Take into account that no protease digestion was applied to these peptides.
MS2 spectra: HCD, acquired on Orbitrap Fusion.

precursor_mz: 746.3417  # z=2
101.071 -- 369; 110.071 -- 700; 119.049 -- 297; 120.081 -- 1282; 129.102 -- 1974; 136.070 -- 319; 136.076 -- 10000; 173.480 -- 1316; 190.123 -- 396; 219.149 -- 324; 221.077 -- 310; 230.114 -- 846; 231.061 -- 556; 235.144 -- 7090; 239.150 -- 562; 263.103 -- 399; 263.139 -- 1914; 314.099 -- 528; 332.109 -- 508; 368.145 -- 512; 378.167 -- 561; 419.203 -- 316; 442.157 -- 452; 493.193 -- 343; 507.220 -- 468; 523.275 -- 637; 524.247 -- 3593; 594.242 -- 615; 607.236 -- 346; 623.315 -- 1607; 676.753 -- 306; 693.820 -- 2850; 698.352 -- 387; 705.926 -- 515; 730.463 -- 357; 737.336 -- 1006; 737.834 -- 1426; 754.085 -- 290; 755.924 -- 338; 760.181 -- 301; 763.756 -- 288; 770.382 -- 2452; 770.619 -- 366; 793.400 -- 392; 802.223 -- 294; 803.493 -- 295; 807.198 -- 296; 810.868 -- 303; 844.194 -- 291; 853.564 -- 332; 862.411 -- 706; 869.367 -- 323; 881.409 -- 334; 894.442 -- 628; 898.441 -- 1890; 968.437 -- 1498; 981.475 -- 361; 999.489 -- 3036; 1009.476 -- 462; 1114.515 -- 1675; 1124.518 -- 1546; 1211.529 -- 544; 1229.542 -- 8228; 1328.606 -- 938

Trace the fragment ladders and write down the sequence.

From precursor m/z 746.3417 and charge 2+, the neutral mass comes to 1490.669 Da.

y series, read from the C-terminus, beginning at water plus a proton (19.018):
y2 221.077: +202.059 = tentatively A + M, or C + V, or D + S, order unknown
y3 368.145: +147.068 = F
y4 524.247: +156.102 = R
y5 623.315: +99.068 = V
y6 770.382: +147.067 = F
y7 898.441: +128.059 = Q
y8 999.489: +101.048 = T
y9 1114.515: +115.026 = D
y10 1229.542: +115.027 = D
y11 1328.606: +99.064 = V
Spacing between the final y ion and MH+: 163.07 = Y

Take a proton (1.007) as the start and read the b series from the N-terminus:
b2 263.139: +262.132 = tentatively V + Y, order unknown
b3 378.167: +115.028 = D
b4 493.193: +115.026 = D
b5 594.242: +101.049 = T
b7 869.367: +275.125 = tentatively F + Q, or K + M(+15.99), order unknown
b8 968.437: +99.070 = V

Putting the steps together: YVDDTQFVRF[gap 202.059]. This is not a full sequence.

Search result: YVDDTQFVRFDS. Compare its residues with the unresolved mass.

The gap of 202.059 is DS, calculated 202.059.
Its calculated mass is 1490.668 Da, and the precursor gives 1490.669.

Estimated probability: 0.99
Annotated peaks: 101.07 imm. Q; 120.08 imm. F; 136.08 imm. Y; 221.08 y2; 230.11 int. TQ; 231.06 int. DD; 235.14 a2; 263.10 int. FD; 263.14 b2; 314.10 int. DDT-H2O; 332.11 int. DDT; 368.15 y3; 378.17 b3; 419.20 int. RFD; 493.19 b4; 507.22 y4-NH3; 524.25 y4; 594.24 b5; 623.32 y5; 693.82 b11^2+; 737.34 parent-H2O^2+; 737.83 parent-NH3^2+; 770.38 y6; 869.37 b7; 881.41 y7-NH3; 898.44 y7; 968.44 b8; 981.48 y8-H2O; 999.49 y8; 1114.52 y9; 1211.53 y10-H2O; 1229.54 y10; 1328.61 y11